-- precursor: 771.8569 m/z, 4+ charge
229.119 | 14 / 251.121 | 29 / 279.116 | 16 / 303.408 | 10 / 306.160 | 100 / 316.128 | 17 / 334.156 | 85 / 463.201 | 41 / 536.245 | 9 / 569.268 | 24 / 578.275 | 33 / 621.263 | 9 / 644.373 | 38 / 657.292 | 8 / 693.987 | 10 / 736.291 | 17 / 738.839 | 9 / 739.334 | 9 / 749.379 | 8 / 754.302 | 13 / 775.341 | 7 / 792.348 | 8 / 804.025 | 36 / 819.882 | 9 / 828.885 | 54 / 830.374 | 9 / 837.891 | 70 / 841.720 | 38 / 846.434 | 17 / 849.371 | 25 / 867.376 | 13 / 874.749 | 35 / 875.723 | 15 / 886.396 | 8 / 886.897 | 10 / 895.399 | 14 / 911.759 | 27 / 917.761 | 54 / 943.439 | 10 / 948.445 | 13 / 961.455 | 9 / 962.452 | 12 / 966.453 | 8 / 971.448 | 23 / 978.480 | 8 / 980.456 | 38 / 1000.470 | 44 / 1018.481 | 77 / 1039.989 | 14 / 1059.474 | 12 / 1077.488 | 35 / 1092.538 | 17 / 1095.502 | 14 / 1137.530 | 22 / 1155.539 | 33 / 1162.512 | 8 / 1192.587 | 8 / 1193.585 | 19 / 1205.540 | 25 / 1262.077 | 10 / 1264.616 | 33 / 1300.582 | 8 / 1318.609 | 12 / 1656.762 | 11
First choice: none found
Precursor neutral mass: 3083.398 Da

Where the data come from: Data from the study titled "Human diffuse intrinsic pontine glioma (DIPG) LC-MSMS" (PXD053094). Organism(s): Homo sapiens. Experimental condition: material: anti-Flag immunoprecipitate from whole-cell lysate; extract: Flag affinity pull-down, SDS-PAGE gel bands. Proteins were digested with trypsin. Data were collected with HCD fragmentation on Q Exactive HF.